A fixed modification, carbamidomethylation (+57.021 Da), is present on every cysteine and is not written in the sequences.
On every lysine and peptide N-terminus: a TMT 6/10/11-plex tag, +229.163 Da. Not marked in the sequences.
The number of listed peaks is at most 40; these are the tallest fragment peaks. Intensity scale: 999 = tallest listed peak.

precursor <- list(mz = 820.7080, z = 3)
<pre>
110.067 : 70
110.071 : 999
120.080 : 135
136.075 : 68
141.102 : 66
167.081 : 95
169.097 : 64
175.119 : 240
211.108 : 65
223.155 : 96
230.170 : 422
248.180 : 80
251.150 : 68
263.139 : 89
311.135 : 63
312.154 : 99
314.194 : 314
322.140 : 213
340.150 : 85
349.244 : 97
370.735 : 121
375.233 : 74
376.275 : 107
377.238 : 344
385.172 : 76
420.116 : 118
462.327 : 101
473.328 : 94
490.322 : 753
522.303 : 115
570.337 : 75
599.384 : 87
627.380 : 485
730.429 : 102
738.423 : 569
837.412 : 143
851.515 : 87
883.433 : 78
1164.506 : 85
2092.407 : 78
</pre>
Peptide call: FIHLLDDDES[Phospho]EGEEFTVR (0.99)
Mods: phosphorylation on S10
Chemical formula: C102[13C]4H160N24[15N]O40P
Calculated monoisotopic mass: 2459.1097 Da
Error: -3.0 ppm
Cleavages seen: 8 of 17
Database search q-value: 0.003
Measured neutral mass: 2459.102 Da
Order taken from the database: L5-E11, G12-E14, T16-V17
Ions assigned: 110.071 (H immonium); 120.080 (F immonium); 175.119 (y1); 223.155 (IH-CO internal); 230.170 (tag ion); 251.150 (IH internal); 314.194 (b3++); 349.244 (a1); 370.735 (b4++); 375.233 (y3); 377.238 (b1); 462.327 (a2); 490.322 (b2); 522.303 (y4); 599.384 (a3); 627.380 (b3); 837.412 (y7); 1164.506 (y10-H3PO4)

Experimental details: This sample is of Homo sapiens origin. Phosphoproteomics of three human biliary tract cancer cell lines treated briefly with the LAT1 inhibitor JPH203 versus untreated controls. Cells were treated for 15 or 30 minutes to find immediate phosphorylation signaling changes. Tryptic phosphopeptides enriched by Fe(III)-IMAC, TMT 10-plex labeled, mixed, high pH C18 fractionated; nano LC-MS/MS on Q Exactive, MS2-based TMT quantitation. Recorded for this sample: material: biliary tract cancer cells; strain: KKU-100; time: 15 min; extract: Fe(III)-IMAC phosphopeptide enrichment. Digestion was done with trypsin. The peptides were measured on Q Exactive.